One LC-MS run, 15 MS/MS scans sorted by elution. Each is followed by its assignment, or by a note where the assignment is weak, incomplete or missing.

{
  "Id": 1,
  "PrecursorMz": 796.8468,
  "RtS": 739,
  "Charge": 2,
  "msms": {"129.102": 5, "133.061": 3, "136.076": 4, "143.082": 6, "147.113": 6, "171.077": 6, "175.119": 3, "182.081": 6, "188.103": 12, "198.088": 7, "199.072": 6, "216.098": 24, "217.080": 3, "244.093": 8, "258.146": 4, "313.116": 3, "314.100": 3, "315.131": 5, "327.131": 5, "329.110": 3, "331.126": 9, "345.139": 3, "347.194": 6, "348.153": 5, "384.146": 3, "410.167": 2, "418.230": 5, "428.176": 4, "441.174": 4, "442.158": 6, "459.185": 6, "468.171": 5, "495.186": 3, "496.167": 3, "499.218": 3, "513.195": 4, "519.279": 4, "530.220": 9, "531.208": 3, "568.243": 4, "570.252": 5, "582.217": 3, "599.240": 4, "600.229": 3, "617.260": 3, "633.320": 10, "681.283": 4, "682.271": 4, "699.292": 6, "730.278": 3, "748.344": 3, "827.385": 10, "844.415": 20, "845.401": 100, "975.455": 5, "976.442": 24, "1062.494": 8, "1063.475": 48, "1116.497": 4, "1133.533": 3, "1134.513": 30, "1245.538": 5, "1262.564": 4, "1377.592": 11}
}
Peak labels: y1+ +K (147.11); y3+ +AQ[Deamidated] (347.19); y4+ +A (418.23); y5+ +T (519.28); y6+ +N (633.32); y7+ +D (748.34); y8+ +P (845.40); y9+ +M (976.44); y10+ +S (1063.48); y11+ +A (1134.51); y12+ +Q (1262.56); y13+ +D (1377.59); b2+ +NT (216.10); b3+ +D (331.13); b4+ +Q (459.19); b5+ +A (530.22); b6+ +S (617.26); y1-H2O+ (129.10); y2-H2O+ (258.15); y8-H2O+ (827.39); y11-H2O+ (1116.50); y12-NH3+ (1245.54); b2-H2O+ (198.09); b2-NH3+ (199.07); b3-H2O+ (313.12); b3-NH3+ (314.10); b4-H2O+ (441.17); b4-NH3+ (442.16); b5-NH3+ (513.20); b6-H2O+ (599.24); b6-NH3+ (600.23); b7-H2O+ (730.28); a2+ (188.10); int AA (143.08); int TD (217.08); int DQ (244.09); int DQA (315.13); int PDN (327.13); int TDQ (345.14); int PDNT (428.18); int PDNTA (499.22); int PDNTAA (570.25)
Peptide matches:
- NTDQASMPDNTAAQ[Deamidated]K (confident, 98%)
Mods: deamidation on Q14 | Precursor error: +0.4 ppm | Explained intensity: 80%

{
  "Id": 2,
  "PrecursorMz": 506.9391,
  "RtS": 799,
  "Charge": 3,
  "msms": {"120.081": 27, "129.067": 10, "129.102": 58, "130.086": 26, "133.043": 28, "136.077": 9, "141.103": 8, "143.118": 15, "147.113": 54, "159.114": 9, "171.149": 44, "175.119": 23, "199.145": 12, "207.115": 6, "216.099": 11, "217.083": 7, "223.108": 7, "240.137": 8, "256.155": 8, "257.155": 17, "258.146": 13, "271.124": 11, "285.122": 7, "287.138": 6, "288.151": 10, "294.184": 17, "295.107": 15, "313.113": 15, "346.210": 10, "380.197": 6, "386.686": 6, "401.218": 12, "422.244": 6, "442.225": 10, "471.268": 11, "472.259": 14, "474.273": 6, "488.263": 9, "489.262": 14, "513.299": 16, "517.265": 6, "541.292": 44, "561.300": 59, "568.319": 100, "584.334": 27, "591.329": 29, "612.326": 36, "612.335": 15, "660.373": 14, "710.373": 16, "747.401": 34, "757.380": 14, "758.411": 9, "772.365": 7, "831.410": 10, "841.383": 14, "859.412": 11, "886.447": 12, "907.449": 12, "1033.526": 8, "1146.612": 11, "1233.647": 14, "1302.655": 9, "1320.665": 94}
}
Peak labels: y1+ +K (147.11); y9+ (1033.53); y9++ (517.27); y10+ +I (1146.61); y11+ +S (1233.65); y12+ +S (1320.67); y13++ +V (710.37); b2+ +VV (199.15); y1-H2O+ (129.10); y1-NH3+ (130.09); y2-H2O+ (258.15); y7-H2O+ (758.41); y7-NH3++ (380.20); y12-H2O+ (1302.66); a2+ (171.15)
Peptide matches:
- VVSSIEQK[Methyl]TEGAEK (unlikely, 30%)
- VVSSIEQKTE[Methyl]GAEK (unlikely, 10%)
The peaks do not settle the modification site.

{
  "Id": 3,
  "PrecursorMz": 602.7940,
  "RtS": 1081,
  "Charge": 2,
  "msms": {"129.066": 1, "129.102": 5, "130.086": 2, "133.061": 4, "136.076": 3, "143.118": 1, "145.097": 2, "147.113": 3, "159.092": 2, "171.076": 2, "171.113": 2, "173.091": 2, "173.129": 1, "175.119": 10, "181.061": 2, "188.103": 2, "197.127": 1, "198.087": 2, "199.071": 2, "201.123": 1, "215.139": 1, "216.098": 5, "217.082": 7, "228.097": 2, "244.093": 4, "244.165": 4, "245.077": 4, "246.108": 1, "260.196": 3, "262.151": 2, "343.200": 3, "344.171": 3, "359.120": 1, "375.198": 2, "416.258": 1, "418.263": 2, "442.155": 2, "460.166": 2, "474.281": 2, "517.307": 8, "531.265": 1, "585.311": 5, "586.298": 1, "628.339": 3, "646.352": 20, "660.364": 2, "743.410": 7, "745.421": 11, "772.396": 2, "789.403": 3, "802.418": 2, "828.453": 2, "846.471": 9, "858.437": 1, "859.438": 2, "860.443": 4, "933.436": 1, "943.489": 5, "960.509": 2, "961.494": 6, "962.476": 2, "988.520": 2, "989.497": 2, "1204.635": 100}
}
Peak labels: y1+ +R (175.12); y3+ +LQ (416.26); y4+ +T (517.31); y5+ +E (646.35); y6+ +V (745.42); y7+ +T (846.47); y8+ +N (960.51); b2+ +DQ[Deamidated] (245.08); b3+ +N (359.12); b4+ +T (460.17); y5-H2O+ (628.34); y7-H2O+ (828.45); y8-NH3+ (943.49); b4-H2O+ (442.16); a2+ (217.08); int TLQ (343.20)
Peptide matches:
- DQ[Deamidated]NTVETLQR (possible, 60%)
- DQN[Deamidated]TVETLQR (unlikely, 35%)
The peaks do not settle the modification site.

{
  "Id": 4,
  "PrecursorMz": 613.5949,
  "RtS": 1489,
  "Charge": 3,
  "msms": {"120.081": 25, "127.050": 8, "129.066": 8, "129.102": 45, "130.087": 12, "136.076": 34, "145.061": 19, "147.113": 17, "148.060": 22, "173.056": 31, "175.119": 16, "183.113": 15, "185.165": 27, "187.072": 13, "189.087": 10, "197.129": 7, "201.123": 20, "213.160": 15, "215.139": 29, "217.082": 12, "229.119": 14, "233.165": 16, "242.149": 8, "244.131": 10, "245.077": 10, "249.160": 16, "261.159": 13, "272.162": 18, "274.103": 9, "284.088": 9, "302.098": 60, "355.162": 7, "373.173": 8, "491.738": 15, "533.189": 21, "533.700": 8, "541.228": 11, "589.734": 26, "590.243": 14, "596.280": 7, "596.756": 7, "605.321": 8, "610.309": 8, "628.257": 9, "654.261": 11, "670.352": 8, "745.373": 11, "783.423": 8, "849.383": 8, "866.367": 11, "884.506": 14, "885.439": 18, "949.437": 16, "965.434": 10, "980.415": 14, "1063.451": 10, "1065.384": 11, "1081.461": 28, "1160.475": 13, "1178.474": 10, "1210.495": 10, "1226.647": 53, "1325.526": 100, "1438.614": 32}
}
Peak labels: y1+ +E (148.06); y5+ (628.26); y8+ +SQH (980.42); y9+ +T (1081.46); y9++ (541.23); y10+ +E (1210.50); y11+ +N[Deamidated] (1325.53); y12+ +I (1438.61); b2+ +DG (173.06); b3+ +Q[Deamidated] (302.10); y9-H2O+ (1063.45); y10-H2O++ (596.76); y11-H2O++ (654.26); b3-H2O+ (284.09); a2+ (145.06); a3+ (274.10)
Peptide matches:
- DGQ[Deamidated]VIN[Deamidated]ETSQHHDDLE (confident, 98%)
Mods: deamidation on Q3 and deamidation on N6 | Precursor error: +1.4 ppm | Explained intensity: 34%

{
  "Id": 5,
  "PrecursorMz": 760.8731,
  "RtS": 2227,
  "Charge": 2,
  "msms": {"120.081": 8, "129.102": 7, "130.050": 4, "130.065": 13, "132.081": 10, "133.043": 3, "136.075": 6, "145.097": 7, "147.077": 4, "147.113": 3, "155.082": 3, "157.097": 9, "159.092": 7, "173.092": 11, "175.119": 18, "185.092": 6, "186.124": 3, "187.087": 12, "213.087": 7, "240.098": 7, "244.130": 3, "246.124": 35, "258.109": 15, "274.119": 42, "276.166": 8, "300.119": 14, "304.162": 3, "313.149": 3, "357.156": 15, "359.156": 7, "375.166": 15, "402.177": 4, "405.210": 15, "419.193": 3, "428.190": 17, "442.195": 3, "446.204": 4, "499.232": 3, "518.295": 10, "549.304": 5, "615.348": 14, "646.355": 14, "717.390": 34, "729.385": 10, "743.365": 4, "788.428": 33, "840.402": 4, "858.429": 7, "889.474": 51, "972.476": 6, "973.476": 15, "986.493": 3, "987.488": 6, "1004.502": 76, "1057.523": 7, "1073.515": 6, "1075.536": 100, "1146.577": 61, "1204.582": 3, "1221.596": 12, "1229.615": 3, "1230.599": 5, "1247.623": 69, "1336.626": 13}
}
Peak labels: y1+ +R (175.12); y2+ +Q[Deamidated] (304.16); y3+ +T (405.21); y4+ +I (518.30); y5+ +Q (646.36); y6+ +A (717.39); y7+ +A (788.43); y8+ +T (889.47); y9+ +D (1004.50); y10+ +A (1075.54); y11+ +A (1146.58); y12+ +T (1247.62); b2+ +SW (274.12); b3+ +T (375.17); b4+ +A (446.20); y9-H2O+ (986.49); y10-H2O+ (1057.52); y12-H2O+ (1229.62); y12-NH3+ (1230.60); b3-H2O+ (357.16); b4-H2O+ (428.19); b5-H2O+ (499.23); a2+ (246.12); int TA-CO (145.10); int TA-H2O (155.08); int TA (173.09); int TAA (244.13); int AAD (258.11); int TAAD (359.16); imm W (159.09)
Peptide matches:
- SWTAADTAAQITQ[Deamidated]R (confident, 99%)
Mods: deamidation on Q13 | Precursor error: +3.3 ppm | Explained intensity: 74%

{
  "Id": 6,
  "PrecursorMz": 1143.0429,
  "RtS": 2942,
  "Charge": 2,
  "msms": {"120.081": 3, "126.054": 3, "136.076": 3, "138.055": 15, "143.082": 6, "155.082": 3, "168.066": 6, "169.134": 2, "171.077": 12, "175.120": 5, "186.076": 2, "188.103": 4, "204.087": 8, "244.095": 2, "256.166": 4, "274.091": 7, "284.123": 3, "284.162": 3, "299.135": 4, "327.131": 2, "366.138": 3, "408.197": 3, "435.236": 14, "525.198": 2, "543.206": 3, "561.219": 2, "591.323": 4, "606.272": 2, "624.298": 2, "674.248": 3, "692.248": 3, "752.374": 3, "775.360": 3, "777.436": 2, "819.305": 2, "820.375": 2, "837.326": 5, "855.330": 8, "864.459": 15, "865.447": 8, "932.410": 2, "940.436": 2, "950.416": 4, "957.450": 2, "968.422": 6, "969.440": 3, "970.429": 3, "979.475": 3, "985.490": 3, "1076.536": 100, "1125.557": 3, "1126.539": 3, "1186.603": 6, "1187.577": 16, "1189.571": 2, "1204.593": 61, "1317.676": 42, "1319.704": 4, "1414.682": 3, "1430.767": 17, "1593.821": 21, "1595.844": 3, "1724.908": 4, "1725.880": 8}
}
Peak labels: y1+ +R (175.12); y3+ +PY (435.24); y4+ +K[Formyl] (591.32); y6+ +SV (777.44); y7+ +S (864.46); y8+ +D (979.48); y9+ +P (1076.54); y10+ +Q (1204.59); y11+ +I (1317.68); y12+ +L (1430.77); y13+ +Y (1593.82); b3+ +GGE (244.10); b6+ +TSE (561.22); b7+ +M (692.25); b8+ +Y (855.33); b9+ +L (968.42); y10-H2O+ (1186.60); y10-NH3+ (1187.58); b4-H2O+ (327.13); b6-H2O+ (543.21); b7-H2O+ (674.25); int VK[Formyl] (256.17); int MYL (408.20); imm Y (136.08)
Peptide matches:
- GGETSEMYLIQPDSSVK[Formyl]PYR (probable, 90%)
Mods: formylation on K17 | Precursor error: +1.3 ppm | Explained intensity: 67%

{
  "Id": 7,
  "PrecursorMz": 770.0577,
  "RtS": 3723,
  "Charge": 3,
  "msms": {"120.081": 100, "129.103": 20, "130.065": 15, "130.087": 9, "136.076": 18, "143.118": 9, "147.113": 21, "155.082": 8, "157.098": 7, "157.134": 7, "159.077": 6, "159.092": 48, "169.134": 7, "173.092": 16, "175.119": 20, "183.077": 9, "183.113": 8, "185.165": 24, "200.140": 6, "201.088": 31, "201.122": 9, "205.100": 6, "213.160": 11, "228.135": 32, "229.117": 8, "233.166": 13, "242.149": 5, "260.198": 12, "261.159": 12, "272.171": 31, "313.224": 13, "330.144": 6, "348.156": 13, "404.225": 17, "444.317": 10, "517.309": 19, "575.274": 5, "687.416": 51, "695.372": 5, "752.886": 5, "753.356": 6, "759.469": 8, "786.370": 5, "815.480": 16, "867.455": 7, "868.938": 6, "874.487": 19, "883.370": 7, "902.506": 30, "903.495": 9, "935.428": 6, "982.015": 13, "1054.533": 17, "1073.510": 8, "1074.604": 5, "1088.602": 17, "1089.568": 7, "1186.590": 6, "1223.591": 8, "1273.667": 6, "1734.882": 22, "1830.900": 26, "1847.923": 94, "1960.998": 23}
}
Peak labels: y1+ +K (147.11); y2+ +I (260.20); y4+ +AL (444.32); y7+ +SVE (759.47); y8+ +D (874.49); y10+ +SL (1074.60); y16++ (867.46); y17+ +N (1847.92); y18+ +L (1961.00); y19++ +F (1054.53); b2+ +EA (201.09); b3+ +F (348.16); b5+ +LN (575.27); y1-H2O+ (129.10); y1-NH3+ (130.09); y17-NH3+ (1830.90); b2-H2O+ (183.08); b3-H2O+ (330.14); a2+ (173.09); int SL-H2O (183.11); int K[Methyl]G (200.14); int SL (201.12); int LN (228.14); int LD (229.12); int FL-CO (233.17); int FL (261.16); imm F (120.08)
Peptide matches:
- EAFLNTEDK[Methyl]GDSLDSVEALIK (possible, 50%)
- EAFLNTE[Methyl]DKGDSLDSVEALIK (unlikely, 15%)
- EAFLNTEDKGD[Methyl]SLDSVEALIK (unlikely, 10%)
- EAFLNTED[Methyl]KGDSLDSVEALIK (unlikely, 10%)
The peaks do not settle the modification site.

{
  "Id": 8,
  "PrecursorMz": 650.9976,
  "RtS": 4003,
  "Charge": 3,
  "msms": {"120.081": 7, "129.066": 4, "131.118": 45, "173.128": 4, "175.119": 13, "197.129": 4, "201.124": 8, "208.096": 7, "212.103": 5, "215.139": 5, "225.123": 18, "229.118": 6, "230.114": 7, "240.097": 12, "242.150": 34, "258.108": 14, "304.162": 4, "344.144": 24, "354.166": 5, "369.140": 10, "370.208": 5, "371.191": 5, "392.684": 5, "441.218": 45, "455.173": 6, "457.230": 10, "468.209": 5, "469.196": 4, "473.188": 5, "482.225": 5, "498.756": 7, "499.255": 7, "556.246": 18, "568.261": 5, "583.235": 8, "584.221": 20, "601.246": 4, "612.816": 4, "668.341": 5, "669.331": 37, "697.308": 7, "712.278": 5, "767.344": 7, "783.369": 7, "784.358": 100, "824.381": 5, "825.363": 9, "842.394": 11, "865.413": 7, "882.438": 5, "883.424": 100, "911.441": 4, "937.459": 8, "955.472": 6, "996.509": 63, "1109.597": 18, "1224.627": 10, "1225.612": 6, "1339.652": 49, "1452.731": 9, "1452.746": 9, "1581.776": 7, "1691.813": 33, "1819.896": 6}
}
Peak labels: y1+ +R (175.12); y2+ +Q[Deamidated] (304.16); y3+ +H (441.22); y4+ +D (556.25); y5+ +L (669.33); y6+ +D (784.36); y6++ (392.68); y7+ +V (883.42); y8+ +L (996.51); y8++ (498.76); y9+ +L (1109.60); y10+ +D (1224.63); y10++ (612.82); y11+ +D (1339.65); y12+ +L (1452.73); y13+ +E (1581.78); b2+ +LQ (242.15); b3+ +Q (370.21); b4+ +E (499.26); b7+ +LDD (842.39); b8+ +L (955.47); y7-H2O+ (865.41); y14-H2O+ (1691.81); y15-H2O+ (1819.90); b2-NH3+ (225.12); b4-NH3+ (482.23); b7-H2O+ (824.38); b7-NH3+ (825.36); b8-H2O+ (937.46); int LD-CO (201.12); int LD (229.12); int QE-CO (230.11); int QE-H2O (240.10); int QE (258.11); int LDD (344.14); int QEL (371.19); int LDDL (457.23); int ELDD (473.19)
Peptide matches:
- LQQELDDLLVDLDHQ[Deamidated]R (confident, 99%)
Mods: deamidation on Q15 | Precursor error: +0.8 ppm | Explained intensity: 78%

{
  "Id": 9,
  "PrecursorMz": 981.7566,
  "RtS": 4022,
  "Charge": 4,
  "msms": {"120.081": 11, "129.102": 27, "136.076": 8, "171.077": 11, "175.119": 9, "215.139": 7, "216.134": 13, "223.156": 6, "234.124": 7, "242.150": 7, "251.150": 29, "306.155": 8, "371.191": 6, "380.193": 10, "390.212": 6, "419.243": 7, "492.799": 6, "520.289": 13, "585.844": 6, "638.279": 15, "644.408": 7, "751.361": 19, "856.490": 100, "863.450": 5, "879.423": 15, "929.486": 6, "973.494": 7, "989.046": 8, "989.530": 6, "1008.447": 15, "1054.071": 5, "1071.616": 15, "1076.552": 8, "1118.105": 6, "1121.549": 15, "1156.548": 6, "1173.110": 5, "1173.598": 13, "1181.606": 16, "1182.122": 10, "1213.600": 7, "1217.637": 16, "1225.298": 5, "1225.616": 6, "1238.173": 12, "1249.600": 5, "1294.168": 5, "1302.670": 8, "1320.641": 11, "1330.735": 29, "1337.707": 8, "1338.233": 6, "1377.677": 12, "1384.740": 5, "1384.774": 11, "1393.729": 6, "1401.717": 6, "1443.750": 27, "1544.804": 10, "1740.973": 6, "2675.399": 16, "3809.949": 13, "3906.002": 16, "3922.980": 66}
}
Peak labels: y1+ +R (175.12); y6+ (644.41); y8+ +PD (856.49); y9++ +K (492.80); y10+ +S (1071.62); y11++ +V (585.84); y13+ +VD (1384.77); y16+ +QID (1740.97); y18++ +HV (989.05); y21++ +QEQ (1181.61); y22++ +I (1238.17); y23++ +Q[Deamidated] (1302.67); y24+ +A (2675.40); y32+++ (1225.30); b2+ +LH (251.15); b3+ +E (380.19); b5+ +EE (638.28); b6+ +I (751.36); b7+ +Q (879.42); b8+ +E (1008.45); b9+ +L (1121.55); b10+ +Q (1249.60); b11+ +A (1320.64); b19++ (1156.55); b23++ (1377.68); y21-NH3++ (1173.11); y23-NH3++ (1294.17); y25-NH3++ (1393.73); a2+ (223.16); int LT (215.14); int SK (216.13); int IQ (242.15); int EIQ (371.19)
Peptide matches:
- LHEEEIQELQAQ[Deamidated]IQEQHVQIDVDVSKPDLTAALR (possible, 50%)
- LHEEEIQELQAQIQ[Deamidated]EQHVQIDVDVSKPDLTAALR (unlikely, 15%)
- LHEEEIQELQAQIQEQ[Deamidated]HVQIDVDVSKPDLTAALR (unlikely, 15%)
- LHEEEIQELQAQIQEQHVQIDVDVSKPDLTAALR picked at isotope +1 (unlikely, 10%)

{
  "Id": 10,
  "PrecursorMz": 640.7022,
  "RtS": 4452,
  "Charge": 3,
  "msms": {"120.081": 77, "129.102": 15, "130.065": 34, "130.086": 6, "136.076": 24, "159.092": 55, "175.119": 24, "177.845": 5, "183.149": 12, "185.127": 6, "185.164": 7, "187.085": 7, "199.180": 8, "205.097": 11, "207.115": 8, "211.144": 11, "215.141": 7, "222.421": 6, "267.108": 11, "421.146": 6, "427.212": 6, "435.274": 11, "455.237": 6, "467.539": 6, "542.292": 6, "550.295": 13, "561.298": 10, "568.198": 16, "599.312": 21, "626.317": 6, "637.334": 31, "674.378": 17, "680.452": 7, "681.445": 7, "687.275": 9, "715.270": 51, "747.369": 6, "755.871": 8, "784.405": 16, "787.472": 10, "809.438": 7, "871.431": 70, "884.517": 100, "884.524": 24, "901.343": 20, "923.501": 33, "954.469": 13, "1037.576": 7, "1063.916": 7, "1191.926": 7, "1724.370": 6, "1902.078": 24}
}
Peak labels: y1+ +R (175.12); y5+ (561.30); y6+ +L (674.38); y7+ +L (787.47); y8+ +P (884.52); b5+ (542.29); b6+ +G (599.31); b8+ +PL (809.44); b9+ +N (923.50)
Peptide matches:
- KE[Carbamidomethyl]GGLGPLNIPLLADVTR (possible, 50%)
- [Carbamidomethyl]-KEGGLGPLNIPLLADVTR (unlikely, 10%)
- K[Carbamidomethyl]EGGLGPLNIPLLADVTR (unlikely, 10%)
The peaks do not settle the modification site.

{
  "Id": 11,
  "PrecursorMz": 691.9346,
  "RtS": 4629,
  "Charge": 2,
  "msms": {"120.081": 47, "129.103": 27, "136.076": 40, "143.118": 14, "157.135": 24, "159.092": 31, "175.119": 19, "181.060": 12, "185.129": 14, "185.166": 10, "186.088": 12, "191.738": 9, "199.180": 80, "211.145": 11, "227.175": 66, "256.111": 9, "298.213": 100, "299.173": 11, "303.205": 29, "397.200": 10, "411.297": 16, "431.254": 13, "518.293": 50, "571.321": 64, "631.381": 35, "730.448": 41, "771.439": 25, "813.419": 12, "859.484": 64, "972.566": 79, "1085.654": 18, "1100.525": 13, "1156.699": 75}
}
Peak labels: y2+ +K[Formyl]K (303.21); y3+ +Q (431.25); y4+ +S (518.29); y5+ +L (631.38); y6+ +V (730.45); y7+ +E (859.48); y8+ +L (972.57); y9+ +L (1085.65); y10+ +A (1156.70); b2+ +LI (227.18); b3+ +A (298.21); b4+ +L (411.30); y1-H2O+ (129.10); a2+ (199.18); int IA-CO (157.14); int IA (185.13)
Peptide matches:
- LIALLEVLSQK[Formyl]K (probable, 90%)
Mods: formylation on K11 | Precursor error: +0.1 ppm | Explained intensity: 68%

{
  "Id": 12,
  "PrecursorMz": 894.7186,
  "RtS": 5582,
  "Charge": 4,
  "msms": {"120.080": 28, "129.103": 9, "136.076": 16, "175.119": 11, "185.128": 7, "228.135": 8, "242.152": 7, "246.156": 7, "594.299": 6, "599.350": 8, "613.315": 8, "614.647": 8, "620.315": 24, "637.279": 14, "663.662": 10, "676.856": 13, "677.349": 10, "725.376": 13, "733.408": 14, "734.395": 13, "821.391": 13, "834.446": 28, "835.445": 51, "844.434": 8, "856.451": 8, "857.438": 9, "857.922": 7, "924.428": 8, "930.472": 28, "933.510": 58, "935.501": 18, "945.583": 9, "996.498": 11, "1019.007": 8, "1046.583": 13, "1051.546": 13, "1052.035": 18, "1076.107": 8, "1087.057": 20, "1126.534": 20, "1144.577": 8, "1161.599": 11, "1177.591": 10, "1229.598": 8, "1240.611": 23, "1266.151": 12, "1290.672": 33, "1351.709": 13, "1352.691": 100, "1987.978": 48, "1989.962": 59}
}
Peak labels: y1+ +R (175.12); y2+ +A (246.16); y5+ +TC[Carbamidomethyl]L (620.32); y6+ +L (733.41); y7+ +T (834.45); y8+ +V (933.51); y9+ +L (1046.58); y11+ +N[Deamidated]E (1290.67); b10+ (1126.53); b12+ +LL (1352.69); b12++ (676.86); b13++ +P (725.38); b17++ (930.47); b18+++ +E (663.66); b19++ +L (1051.55); b20++ +A (1087.06); b16-NH3++ (857.44); int LA (185.13); int PPPSEE (637.28); imm F (120.08)
Peptide matches:
- SGN[Deamidated]TFRPEVHLLPPPSEELALN[Deamidated]ELVTLTC[Carbamidomethyl]LAR (likely, 75%)

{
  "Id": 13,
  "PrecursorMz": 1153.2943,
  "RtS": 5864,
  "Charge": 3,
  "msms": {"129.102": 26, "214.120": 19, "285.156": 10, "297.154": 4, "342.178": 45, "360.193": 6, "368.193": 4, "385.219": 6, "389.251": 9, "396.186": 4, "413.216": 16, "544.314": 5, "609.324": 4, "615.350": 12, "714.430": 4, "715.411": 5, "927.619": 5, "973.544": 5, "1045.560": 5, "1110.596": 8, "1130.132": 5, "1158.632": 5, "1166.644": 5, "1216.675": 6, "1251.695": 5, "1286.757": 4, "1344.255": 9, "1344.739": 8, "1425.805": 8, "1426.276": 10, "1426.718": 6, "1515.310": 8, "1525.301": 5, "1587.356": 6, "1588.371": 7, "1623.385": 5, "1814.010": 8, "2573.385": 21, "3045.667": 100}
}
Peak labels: y3+ +NKK (389.25); y17+ (1814.01); y19++ +YL (1045.56); y21++ +LE (1166.64); y23++ +AV (1251.70); y24+ +A (2573.39); y28+ (3045.67); y30++ +GA (1587.36); b2+ +[Carbamidomethyl]-VG (214.12); b3+ +A (285.16); b4+ +G (342.18); b5+ +A (413.22); b7+ +PV (609.32); a1+ (129.10); a5+ (385.22); int AGAP (297.15); int PVY (360.19); int PVYLA (544.31); int PVYLAA (615.35)
Peptide matches:
- [Carbamidomethyl]-VGAGAPVYLAAVLEYLTAEILELAGNAARDNKK (possible, 40%)

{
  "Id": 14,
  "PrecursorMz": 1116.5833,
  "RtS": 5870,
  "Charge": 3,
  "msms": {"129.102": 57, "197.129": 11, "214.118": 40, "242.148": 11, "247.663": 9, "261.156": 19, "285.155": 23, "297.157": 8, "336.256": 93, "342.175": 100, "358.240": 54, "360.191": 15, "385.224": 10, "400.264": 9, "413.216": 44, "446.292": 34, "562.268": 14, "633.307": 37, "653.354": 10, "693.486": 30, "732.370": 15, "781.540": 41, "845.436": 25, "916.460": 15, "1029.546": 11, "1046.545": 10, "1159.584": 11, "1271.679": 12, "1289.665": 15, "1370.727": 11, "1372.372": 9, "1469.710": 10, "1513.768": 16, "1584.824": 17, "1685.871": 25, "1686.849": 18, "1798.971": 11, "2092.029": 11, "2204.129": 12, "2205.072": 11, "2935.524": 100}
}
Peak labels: y2+ +NK (261.16); y8+ (845.44); y9+ +A (916.46); y10+ +L (1029.55); y12+ +LE (1271.68); y14+ +EI (1513.77); y15+ +A (1584.82); y16+ +T (1685.87); y17+ +L (1798.97); y20+ +LEY (2204.13); y27+ (2935.52); b2+ +[Carbamidomethyl]-VG (214.12); b3+ +A (285.16); b4+ +G (342.18); b5+ +A (413.22); a1+ (129.10); int PV (197.13); int AAV (242.15); int AGAP (297.16); int PVY (360.19); int PVYMA (562.27); int PVYMAA (633.31)
Peptide matches:
- [Carbamidomethyl]-VGAGAPVYMAAVLEYLTAEILELAGNAARDNK (possible, 40%)

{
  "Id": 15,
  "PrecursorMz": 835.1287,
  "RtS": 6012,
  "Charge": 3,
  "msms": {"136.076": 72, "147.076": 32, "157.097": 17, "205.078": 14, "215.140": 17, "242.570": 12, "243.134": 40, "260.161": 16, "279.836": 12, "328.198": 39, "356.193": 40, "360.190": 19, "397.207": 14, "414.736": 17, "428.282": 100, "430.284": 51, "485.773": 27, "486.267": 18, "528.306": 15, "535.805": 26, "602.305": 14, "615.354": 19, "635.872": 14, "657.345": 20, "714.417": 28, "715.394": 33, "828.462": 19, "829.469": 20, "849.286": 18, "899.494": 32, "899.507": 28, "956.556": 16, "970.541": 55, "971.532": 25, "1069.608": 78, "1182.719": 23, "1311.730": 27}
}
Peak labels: y2+ +AG (147.08); y3+ +L (260.16); b2+ +VG (157.10); b5+ +AGA (356.19); b9+ (828.46); b10+ +A (899.49); b11+ +A (970.54); b12+ +V (1069.61); b14+ +LE (1311.73); a5+ (328.20); int PVY (360.19); int PVYLAA (615.35); imm Y (136.08); b9+ isotope (829.47)
Peptide matches:
- VGAGAPVYLAAVLEYLTAEILELAG (probable, 90%)
Mods: none | Precursor error: +0.8 ppm | Explained intensity: 46%

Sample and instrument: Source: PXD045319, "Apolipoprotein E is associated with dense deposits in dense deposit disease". Sample source (organism): Homo sapiens. FFPE kidney sections; glomeruli laser-microdissected, heat-extracted in Tris/zwittergent, reduced (TCEP), alkylated, trypsin/LysC digested; nanoLC C18 80-min gradient, DDA on Orbitrap Exploris 480 or Q Exactive HF. Sample conditions: material: laser-microdissected glomeruli (FFPE kidney biopsy). The peptides result from digestion with trypsin.